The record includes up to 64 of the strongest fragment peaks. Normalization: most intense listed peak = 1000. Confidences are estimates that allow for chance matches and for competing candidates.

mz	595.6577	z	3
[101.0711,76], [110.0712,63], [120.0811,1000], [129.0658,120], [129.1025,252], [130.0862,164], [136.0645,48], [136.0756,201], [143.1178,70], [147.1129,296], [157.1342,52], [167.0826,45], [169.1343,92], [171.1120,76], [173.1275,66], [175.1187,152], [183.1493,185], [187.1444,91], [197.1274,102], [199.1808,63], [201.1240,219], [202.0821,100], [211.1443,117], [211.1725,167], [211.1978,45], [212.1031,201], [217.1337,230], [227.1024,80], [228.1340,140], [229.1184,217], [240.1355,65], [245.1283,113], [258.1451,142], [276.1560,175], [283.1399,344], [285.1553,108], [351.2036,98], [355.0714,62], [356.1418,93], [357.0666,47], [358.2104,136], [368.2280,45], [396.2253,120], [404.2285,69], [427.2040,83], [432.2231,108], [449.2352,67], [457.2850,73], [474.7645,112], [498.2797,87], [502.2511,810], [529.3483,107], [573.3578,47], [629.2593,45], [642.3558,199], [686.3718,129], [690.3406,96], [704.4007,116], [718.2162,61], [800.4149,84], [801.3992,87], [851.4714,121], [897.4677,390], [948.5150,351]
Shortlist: {"VQGFPIFVPNALPEEK": "99%"}
Precursor mass error: +0.2 ppm; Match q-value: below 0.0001; Organism: Bacillus subtilis; Observed mass: 1783.951 Da
Peak labels:
101.0711 → Imm-Q
120.0811 → Imm-F
129.1025 → y1-H2O
130.0862 → y1-NH3
147.1129 → y1
169.1343 → internal VP-CO
183.1493 → internal PI-CO
197.1274 → internal VP
211.1443 → internal PI
212.1031 → internal PN
217.1337 → internal FP-CO
227.1024 → internal PE
228.1340 → b2
245.1283 → internal FP
258.1451 → y2-H2O
276.1560 → y2
283.1399 → internal PNA
285.1553 → b3
358.2104 → internal FPI
396.2253 → internal PNAL
404.2285 → a4
432.2231 → b4
449.2352 → y8^2
502.2511 → y4
642.3558 → b6
686.3718 → y6
800.4149 → y7
897.4677 → y8

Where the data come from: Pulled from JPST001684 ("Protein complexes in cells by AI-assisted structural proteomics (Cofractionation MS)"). Material from Bacillus subtilis subsp. subtilis str. 168 was analysed. The sample: strain: 168. enzyme=trypsin. Mass spectrometer used: Q Exactive.